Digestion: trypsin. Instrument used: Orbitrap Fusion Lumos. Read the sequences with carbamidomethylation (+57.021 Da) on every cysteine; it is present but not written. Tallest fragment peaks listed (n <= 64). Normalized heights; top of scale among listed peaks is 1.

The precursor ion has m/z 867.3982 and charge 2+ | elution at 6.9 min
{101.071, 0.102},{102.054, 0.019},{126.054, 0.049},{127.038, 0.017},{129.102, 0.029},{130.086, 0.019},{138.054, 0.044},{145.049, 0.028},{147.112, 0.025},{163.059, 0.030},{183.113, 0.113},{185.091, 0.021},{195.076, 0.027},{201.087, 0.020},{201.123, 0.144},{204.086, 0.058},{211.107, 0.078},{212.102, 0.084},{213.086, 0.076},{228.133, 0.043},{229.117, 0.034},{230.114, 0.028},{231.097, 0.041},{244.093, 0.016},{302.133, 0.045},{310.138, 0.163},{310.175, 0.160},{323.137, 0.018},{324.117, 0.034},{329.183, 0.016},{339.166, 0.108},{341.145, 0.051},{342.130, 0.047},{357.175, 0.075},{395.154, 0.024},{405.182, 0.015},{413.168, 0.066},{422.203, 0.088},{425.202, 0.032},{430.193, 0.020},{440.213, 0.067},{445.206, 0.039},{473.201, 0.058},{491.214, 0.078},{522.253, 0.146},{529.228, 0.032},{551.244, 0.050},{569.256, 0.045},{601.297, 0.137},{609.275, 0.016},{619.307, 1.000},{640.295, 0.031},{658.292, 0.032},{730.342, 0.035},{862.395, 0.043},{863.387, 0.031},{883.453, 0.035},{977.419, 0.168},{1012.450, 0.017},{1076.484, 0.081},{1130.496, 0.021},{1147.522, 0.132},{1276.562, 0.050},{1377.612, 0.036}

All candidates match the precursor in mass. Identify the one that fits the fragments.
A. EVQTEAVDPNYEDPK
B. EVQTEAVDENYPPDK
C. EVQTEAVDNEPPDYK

C, namely EVQTEAVDNEPPDYK.

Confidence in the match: 99%
Peak assignments: {"147.112": "y1", "310.175": "y2", "425.202": "y3", "522.253": "y4", "619.307": "y5", "862.395": "y7", "977.419": "y8", "1076.484": "y9", "1147.522": "y10", "1276.562": "y11", "1377.612": "y12", "229.117": "b2", "357.175": "b3", "129.102": "y1-H2O", "130.086": "y1-NH3", "601.297": "y5-H2O", "730.342": "y6-H2O", "1130.496": "y10-NH3", "211.107": "b2-H2O", "339.166": "b3-H2O", "440.213": "b4-H2O", "569.256": "b5-H2O", "640.295": "b6-H2O", "102.054": "a1", "201.123": "a2", "329.183": "a3", "185.091": "internal PD-CO", "201.087": "internal EA", "212.102": "internal QT-H2O", "213.086": "internal PD", "228.133": "internal VQ", "230.114": "internal QT", "231.097": "internal TE", "244.093": "internal NE", "302.133": "internal TEA", "310.138": "internal PPD", "323.137": "internal NEP-H2O", "341.145": "internal NEP", "430.193": "internal QTEA", "473.201": "internal PPDY", "101.071": "immonium Q"}